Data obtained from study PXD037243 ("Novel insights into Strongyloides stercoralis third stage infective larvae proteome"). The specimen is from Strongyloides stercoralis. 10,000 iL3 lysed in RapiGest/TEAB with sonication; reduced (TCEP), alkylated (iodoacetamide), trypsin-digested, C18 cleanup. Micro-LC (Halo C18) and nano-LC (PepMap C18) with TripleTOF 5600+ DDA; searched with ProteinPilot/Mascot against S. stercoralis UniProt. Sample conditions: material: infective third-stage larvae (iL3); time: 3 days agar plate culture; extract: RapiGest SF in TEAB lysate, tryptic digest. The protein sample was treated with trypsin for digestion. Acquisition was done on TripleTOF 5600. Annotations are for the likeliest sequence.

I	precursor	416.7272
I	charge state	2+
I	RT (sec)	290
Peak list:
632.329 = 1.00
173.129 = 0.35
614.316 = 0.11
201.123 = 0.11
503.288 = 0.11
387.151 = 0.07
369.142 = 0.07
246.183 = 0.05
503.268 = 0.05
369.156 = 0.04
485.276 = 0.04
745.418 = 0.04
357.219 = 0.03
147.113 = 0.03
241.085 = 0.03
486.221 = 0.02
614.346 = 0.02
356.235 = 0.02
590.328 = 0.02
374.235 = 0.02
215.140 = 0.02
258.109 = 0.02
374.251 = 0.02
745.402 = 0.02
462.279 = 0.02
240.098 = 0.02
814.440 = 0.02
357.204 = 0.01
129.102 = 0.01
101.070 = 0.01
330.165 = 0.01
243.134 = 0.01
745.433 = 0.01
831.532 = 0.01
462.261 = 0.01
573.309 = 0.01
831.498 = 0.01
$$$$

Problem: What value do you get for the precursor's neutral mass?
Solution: 831.440 Da; that is (m/z − 1.00728) times 2.

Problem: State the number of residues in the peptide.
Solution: 7 residues.

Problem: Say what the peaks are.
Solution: {"147.11": "y1 +K", "246.18": "y2 +V", "374.24": "y3 +Q", "503.29": "y4 +E", "632.33": "y5 +E", "745.40": "y6 +L", "201.12": "b2 +SL", "330.17": "b3 +E", "129.10": "y1-18", "357.22": "y3-17", "485.28": "y4-18", "614.32": "y5-18", "173.13": "a2", "215.14": "internal-LE-28", "240.10": "internal-EQ-18", "243.13": "internal-LE", "258.11": "internal-EQ", "369.14": "internal-EEQ-18", "387.15": "internal-EEQ", "486.22": "internal-EEQV", "101.07": "imm(Q)"}

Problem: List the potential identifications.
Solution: SLEEQVK (confidence 0.99)

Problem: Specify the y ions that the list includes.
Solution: y1, y2, y3, y4, y5 and y6.

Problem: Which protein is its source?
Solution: Paramyosin (A0A0K0DSA2), residues 744 to 750 (not unique: other genes encoding it, 1).